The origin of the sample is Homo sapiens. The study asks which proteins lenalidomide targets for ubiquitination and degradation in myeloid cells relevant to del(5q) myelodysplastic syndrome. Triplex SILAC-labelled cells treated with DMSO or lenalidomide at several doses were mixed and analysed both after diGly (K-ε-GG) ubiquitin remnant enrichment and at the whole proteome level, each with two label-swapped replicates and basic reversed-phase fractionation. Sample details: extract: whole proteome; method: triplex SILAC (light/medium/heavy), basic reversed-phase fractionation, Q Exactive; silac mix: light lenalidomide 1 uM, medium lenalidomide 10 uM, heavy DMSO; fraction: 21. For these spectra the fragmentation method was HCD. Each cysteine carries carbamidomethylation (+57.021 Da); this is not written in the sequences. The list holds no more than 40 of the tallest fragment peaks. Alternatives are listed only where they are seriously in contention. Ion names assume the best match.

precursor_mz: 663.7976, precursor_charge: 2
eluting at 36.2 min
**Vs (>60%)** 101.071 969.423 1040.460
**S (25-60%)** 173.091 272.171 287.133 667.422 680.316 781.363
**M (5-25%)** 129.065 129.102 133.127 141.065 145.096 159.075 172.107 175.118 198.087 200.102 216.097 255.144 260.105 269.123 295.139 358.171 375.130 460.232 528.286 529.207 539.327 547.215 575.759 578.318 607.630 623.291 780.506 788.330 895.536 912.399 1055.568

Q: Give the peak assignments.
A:
mz,ion
175.118,y1 +R
272.171,y2 +P
460.232,y4 +GM
623.291,y5 +Y
680.316,y6 +G
781.363,y7 +T
912.399,y8 +M
969.423,y9 +G
1040.460,y10 +A
159.075,b2 +AS
287.133,b3 +Q
358.171,b4 +A
255.144,y2-17
575.759,y11-18^2
141.065,b2-18
269.123,b3-18
529.207,b6-17
129.065,int(AG)
172.107,int(QA-28)
198.087,int(SQ-18)
200.102,int(QA)
216.097,int(SQ)
260.105,int(AGM)
101.071,immonium Q

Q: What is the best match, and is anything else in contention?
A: ASQAGMTGYGMPR (prob. 99%)

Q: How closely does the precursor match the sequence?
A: The calculated m/z is 663.8001, so the error is -3.8 ppm.

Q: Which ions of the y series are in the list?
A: y1, y2, y4, y5, y6, y7, y8, y9 and y10.

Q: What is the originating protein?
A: Transgelin-2 (TAGLN2, P37802), residues 184 to 196; number of other genes with the same peptide: 1.

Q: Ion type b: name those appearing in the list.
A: b2, b3 and b4.